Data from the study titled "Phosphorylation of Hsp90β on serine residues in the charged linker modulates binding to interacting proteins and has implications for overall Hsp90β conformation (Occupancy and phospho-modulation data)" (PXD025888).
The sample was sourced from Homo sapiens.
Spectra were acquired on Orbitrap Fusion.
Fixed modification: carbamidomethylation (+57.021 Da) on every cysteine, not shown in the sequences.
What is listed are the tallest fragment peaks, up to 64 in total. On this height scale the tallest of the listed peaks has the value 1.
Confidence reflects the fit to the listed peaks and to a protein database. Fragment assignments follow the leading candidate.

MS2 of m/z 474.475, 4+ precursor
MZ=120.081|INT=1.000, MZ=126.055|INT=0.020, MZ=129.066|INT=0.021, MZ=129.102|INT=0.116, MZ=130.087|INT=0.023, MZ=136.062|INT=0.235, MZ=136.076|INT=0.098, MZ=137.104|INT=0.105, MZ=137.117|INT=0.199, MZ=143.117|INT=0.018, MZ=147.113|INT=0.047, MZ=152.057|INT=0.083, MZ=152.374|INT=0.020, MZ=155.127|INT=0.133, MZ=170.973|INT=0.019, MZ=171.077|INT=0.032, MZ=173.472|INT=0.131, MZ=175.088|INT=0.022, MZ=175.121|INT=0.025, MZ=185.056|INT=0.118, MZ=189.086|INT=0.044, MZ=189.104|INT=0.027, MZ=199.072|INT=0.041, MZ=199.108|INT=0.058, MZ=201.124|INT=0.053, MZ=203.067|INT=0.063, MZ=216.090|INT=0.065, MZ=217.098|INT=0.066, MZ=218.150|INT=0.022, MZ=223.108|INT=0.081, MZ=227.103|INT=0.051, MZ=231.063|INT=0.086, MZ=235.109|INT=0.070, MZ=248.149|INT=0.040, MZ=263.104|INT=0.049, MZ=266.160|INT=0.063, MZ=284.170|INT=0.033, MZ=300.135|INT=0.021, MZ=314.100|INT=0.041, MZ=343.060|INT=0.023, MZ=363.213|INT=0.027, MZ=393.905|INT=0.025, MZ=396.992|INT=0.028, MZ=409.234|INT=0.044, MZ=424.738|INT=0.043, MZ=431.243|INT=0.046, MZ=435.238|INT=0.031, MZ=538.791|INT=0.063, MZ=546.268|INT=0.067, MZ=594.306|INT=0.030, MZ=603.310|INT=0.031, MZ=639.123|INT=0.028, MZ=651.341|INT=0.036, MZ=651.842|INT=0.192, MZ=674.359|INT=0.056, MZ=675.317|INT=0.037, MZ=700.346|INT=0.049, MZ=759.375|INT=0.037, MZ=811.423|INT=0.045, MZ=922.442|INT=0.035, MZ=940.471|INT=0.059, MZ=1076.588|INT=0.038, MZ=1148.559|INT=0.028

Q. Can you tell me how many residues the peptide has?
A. A total of 15 residues.

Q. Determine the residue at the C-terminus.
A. Lysine (K).

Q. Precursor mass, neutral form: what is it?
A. Taking the proton mass 1.00728 off the m/z and then multiplying by 4 gives 1893.871 Da.

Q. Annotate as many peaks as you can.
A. 155.127 -> y1 | 284.170 -> y2 | 431.243 -> y3 | 546.268 -> y4 | 675.317 -> y5 | 811.423 -> y6 | 940.471 -> y7 | 1076.588 -> y8 | 538.791 -> y8++ | 603.310 -> y9++ | 651.842 -> y10++ | 759.375 -> y12++ | 263.104 -> b2 | 137.117 -> y1-H2O | 266.160 -> y2-H2O | 922.442 -> y7-H2O | 594.306 -> y9-H2O++ | 700.346 -> y11-NH3++ | 235.109 -> a2 | 199.108 -> PE-CO internal | 203.067 -> DD-CO internal | 227.103 -> PE internal | 231.063 -> DD internal | 363.213 -> PEK(+8.01) internal | 120.081 -> immonium F

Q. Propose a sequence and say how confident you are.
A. FDDTNPEK(+8.01)EK(+8.01)EDFEK(+8.01)
Estimated probability: 0.99

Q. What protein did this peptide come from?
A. Bifunctional glutamate/proline--tRNA ligase (EPRS1, P07814), residues 236 to 250.

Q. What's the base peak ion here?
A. The ion observed at m/z 120.081 is immonium F. It represents the immonium ion of phenylalanine.

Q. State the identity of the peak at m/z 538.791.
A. mz=538.791; ion=y8++; description=the last 8 residues (KEKEDFEK), charge 2+

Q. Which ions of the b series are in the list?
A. b2.